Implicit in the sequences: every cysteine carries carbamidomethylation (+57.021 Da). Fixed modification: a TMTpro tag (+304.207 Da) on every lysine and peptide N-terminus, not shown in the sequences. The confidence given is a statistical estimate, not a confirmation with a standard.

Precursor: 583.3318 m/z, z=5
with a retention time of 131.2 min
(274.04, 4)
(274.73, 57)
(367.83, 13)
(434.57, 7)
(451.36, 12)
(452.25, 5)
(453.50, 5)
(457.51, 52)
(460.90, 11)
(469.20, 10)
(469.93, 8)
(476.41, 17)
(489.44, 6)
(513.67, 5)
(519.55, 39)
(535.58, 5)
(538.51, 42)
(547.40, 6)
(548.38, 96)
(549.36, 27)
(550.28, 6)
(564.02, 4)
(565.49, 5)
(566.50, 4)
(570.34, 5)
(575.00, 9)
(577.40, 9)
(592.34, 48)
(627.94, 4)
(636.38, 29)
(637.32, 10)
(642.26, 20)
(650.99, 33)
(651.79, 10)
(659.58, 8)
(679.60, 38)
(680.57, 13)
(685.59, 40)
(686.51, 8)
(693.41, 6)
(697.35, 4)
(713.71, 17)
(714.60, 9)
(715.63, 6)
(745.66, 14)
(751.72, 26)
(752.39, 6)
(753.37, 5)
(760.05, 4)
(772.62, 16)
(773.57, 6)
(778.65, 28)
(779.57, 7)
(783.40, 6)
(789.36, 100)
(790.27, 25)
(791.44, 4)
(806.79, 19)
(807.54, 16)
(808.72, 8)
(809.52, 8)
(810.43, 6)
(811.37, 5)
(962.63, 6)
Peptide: ISMPGFKGEGPDVDVNLPK
How sure: near certain, 99%
Modified residues: only the fixed ones
Molecular formula: C113[13C]21H217N25[15N]6O37S
Calculated mass: 2911.6299 Da
Share of listed intensity explained: 38%
Protein match: Neuroblast differentiation-associated protein AHNAK (AHNAK, Q09666)
Position in protein: 2774-2792
Organism: Homo sapiens
Neutral mass: 2911.623 Da
Stretches of unproven order: I1-M3, P4-K7, G8-E9, P11-V13, D14-L17
Assignments: 451.36 is y1, 548.38 is y2, 274.73 is y2++, 650.99 is y9++, 679.60 is y10++, 772.62 is y12++, 636.38 is b3, 685.59 is b7++, 778.65 is b9++, 806.79 is b10++, 962.63 is b13++, 452.25 is y1 isotope, 549.36 is y2 isotope, 637.32 is b3 isotope

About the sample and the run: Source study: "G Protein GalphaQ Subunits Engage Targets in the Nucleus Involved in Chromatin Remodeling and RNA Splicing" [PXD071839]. The sample analysed here came from Homo sapiens. The sample: strain: HEK293A; material: cells; extract: streptavidin pulldown of biotinylated proteins; multiplexed conditions: Galphaq(Q209L)-TurboID, Galphaq(wild type)-TurboID, TurboID-CaaX control. Protein cleavage by trypsin. Acquisition: CID on Orbitrap Fusion. Fragment m/z values are accurate only to about 0.5.